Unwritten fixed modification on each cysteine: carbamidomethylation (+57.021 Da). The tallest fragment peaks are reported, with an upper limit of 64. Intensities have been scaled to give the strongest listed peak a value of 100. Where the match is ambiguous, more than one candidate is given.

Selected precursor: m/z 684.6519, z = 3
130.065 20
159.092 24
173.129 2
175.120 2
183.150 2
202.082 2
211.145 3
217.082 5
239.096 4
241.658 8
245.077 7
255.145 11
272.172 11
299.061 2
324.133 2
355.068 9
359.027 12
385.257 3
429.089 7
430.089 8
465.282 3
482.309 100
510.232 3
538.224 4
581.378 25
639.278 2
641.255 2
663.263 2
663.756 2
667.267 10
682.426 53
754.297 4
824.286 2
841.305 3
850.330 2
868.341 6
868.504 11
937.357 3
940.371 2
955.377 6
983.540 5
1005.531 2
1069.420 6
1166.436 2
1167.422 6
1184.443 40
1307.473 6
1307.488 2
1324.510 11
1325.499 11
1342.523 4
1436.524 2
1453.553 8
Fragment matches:
175.12	y1
272.17	y2
385.26	y3
482.31	y4
241.66	y4^2
581.38	y5
682.43	y6
868.50	y7
983.54	y8
245.08	b2
538.22	b5
667.27	b6
754.30	b7
868.34	b8
955.38	b9
1069.42	b10
1184.44	b11
255.15	y2-NH3
465.28	y4-NH3
850.33	b8-H2O
937.36	b9-H2O
1166.44	b11-H2O
1167.42	b11-NH3
1453.55	b13-H2O
217.08	a2
510.23	a5
639.28	a6
183.15	internal PL-CO
202.08	internal SN
211.15	internal PL
324.13	internal GHE
159.09	immonium W
Peptide candidates:
1. DEVGHESNSNDWTVPLPR: 0.99
Formula: C87H130N26O32
Theoretical neutral mass: 2050.9344 Da
Precursor mass error: -0.3 ppm
Share of listed intensity explained: 77%
Backbone bonds with an ion: 14 of 17
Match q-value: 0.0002
Protein match: RNA helicase (LOC113492699, A0A7E5VCU1)
Position in protein: 204-221
Taxon: Trichoplusia ni
Measured neutral mass: 2050.934 Da
Residues whose order the peaks leave open: D1-E2, V3-H5

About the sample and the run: Species listed for the study: Spodoptera frugiperda and Trichoplusia ni. Sample conditions: strain: High Five; material: cells; extract: tryptic peptides, high pH reversed-phase prefractionated; method: MaxQuant Andromeda peak list, HCD FTMS. The digest was prepared with trypsin. The software merged each recognised isotope cluster into one peak at charge 1.